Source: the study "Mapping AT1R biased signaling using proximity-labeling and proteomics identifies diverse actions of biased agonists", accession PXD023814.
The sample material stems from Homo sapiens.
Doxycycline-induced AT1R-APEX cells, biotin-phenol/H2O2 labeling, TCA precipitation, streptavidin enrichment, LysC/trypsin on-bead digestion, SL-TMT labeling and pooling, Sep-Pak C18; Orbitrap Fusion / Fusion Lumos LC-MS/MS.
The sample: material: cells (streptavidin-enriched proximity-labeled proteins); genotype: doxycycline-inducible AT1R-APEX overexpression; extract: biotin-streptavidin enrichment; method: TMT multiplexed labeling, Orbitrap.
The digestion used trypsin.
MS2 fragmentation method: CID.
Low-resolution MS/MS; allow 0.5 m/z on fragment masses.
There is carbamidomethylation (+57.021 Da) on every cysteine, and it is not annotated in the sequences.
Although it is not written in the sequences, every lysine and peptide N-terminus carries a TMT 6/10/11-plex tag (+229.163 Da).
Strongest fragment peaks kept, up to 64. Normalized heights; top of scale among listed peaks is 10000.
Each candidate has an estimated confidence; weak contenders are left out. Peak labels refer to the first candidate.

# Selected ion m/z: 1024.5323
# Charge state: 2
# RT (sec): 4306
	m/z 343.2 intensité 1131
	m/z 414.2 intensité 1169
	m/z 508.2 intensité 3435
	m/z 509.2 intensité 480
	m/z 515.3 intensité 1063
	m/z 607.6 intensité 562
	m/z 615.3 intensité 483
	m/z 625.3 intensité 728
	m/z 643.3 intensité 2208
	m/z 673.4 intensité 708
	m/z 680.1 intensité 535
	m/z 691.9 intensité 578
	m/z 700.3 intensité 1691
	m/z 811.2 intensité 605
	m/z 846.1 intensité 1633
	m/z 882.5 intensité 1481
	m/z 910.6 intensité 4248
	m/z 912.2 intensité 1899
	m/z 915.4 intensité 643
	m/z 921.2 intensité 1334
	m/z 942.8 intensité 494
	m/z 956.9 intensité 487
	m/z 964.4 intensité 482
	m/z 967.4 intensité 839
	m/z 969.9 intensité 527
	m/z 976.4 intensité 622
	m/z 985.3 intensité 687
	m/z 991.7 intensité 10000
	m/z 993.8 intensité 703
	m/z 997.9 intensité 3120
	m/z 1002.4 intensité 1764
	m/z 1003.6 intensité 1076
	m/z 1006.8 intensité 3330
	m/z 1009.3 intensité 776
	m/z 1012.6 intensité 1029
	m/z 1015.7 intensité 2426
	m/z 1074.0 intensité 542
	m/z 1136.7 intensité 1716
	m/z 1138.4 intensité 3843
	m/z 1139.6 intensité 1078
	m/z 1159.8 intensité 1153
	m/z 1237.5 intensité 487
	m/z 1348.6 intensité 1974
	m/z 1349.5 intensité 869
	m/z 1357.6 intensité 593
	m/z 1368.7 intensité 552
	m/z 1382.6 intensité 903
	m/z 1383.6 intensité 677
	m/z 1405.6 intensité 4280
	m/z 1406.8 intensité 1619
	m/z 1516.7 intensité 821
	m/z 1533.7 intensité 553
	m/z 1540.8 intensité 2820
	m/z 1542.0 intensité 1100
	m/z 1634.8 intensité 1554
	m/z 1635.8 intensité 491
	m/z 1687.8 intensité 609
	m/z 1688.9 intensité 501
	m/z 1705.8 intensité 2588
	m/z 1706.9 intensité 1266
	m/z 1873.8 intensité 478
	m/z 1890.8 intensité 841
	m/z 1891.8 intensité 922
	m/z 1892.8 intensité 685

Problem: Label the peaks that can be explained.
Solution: y3 = 508.2, y5 = 680.1, y6 = 811.2, y7 = 912.2, y9 = 1138.4, y11 = 1348.6, y12 = 1405.6, y13 = 1533.7, y14 = 1634.8, y15 = 1705.8, b1 = 343.2, b2 = 414.2, b3 = 515.3, b4 = 643.3, b5 = 700.3, b7 = 910.6, b9 = 1136.7, b10 = 1237.5, b11 = 1368.7, b13 = 1540.8, b15 = 1873.8, y13-NH3 = 1516.7, b4-H2O = 625.3, a4 = 615.3, a7 = 882.5, prec-H2O++ = 1015.7, y3 iso1 = 509.2, y9 iso1 = 1139.6, y11 iso1 = 1349.5, y12 iso1 = 1406.8, b13 iso1 = 1542.0, y14 iso1 = 1635.8, y15 iso1 = 1706.9

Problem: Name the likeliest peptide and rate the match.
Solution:
1. IATQGPLPETMGDFWR | near certain

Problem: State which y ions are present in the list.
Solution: y3, y5, y6, y7, y9, y11, y12, y13, y14 and y15.

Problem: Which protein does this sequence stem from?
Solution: Receptor-type tyrosine-protein phosphatase F (PTPRF, P10586), residues 1421 to 1436.

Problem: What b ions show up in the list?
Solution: b1, b2, b3, b4, b5, b7, b9, b10, b11, b13 and b15.